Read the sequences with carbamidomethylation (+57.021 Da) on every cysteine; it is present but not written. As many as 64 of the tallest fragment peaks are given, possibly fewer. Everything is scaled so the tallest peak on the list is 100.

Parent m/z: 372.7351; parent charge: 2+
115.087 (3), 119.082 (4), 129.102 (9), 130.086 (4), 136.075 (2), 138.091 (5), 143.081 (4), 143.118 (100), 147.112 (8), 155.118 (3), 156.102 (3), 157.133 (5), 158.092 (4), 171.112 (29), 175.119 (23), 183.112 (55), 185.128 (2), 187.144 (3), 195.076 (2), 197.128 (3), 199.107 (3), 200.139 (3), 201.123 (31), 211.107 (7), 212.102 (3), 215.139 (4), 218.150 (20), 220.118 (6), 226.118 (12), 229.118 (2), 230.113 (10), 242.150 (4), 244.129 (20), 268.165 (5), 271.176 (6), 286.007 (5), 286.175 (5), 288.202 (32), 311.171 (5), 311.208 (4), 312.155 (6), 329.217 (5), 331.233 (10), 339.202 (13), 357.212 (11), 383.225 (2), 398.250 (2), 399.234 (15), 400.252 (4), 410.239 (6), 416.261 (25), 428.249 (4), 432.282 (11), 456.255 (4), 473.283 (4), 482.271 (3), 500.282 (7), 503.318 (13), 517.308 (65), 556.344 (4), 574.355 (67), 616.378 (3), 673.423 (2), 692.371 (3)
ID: AVAATLAK (very high, 99%)
Share of listed intensity explained: 52%; Cleavages seen: 7 of 7; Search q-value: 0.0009; Residues the ladder does not order: none
Ion assignments: 143.118 [a2], 574.355 [y6], 201.123 [y2-NH3], 171.112 [b2], 218.150 [y2], 244.129 [int. AAT], 503.318 [y5], 226.118 [int. AAT-H2O], 432.282 [y4], 357.212 [int. AATL], 331.233 [y3], 129.102 [y1-H2O], 147.112 [y1], 268.165 [int. ATL-H2O], 157.133 [int. LA-CO], 286.175 [int. ATL], 556.344 [y6-H2O], 130.086 [y1-NH3], 143.081 [int. AA], 215.139 [int. TL], 242.150 [b3], 187.144 [int. TL-CO], 200.139 [y2-H2O], 115.087 [int. AA-CO], 197.128 [int. TL-H2O], 185.128 [int. LA], 673.423 [y7]

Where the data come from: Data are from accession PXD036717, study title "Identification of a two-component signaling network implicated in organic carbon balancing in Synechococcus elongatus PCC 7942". Taxonomy: Synechococcus elongatus PCC 7942 = FACHB-805. Conditions of this sample: strain: PCC 7942; material: cells; genotype: sucrose export strain (CscB-SPS); extract: streptavidin-enriched biotinylated proteins; comparison: ManS-APEX2 bait versus parent strain without fusion. Digestion was done with trypsin. Measurements were performed with Q Exactive as the instrument. Peaks come from MaxQuant's processed lists, in which most multiply charged fragments are given as 1+.